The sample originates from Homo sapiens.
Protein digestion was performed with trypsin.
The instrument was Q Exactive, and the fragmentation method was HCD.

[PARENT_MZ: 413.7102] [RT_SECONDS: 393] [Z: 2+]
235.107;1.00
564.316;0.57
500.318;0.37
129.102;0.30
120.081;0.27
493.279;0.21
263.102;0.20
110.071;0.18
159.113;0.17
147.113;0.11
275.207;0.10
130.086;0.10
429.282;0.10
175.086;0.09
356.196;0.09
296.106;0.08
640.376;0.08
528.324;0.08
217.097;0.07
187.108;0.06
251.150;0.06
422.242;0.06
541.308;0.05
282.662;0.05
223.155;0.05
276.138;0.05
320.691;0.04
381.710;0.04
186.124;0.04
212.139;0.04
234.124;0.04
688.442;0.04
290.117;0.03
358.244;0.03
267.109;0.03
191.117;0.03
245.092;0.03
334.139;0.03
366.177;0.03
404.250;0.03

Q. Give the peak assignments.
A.
120.081: imm. F
129.102: y1-18
130.086: y1-17
147.113: y1
235.107: a2
245.092: b2-18
263.102: b2
275.207: y2
276.138: int. M(+15.99)K
282.662: y5^2+
290.117: int. AAM(+15.99)
334.139: b3
356.196: y6^2+
358.244: y3-64
381.710: precursor-64^2+
422.242: y3
429.282: y4-64
493.279: y4
500.318: y5-64
564.316: y5

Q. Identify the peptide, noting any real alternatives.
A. DFAAM(+15.99)KK (99%)

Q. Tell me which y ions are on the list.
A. y1, y2, y3, y4, y5 and y6.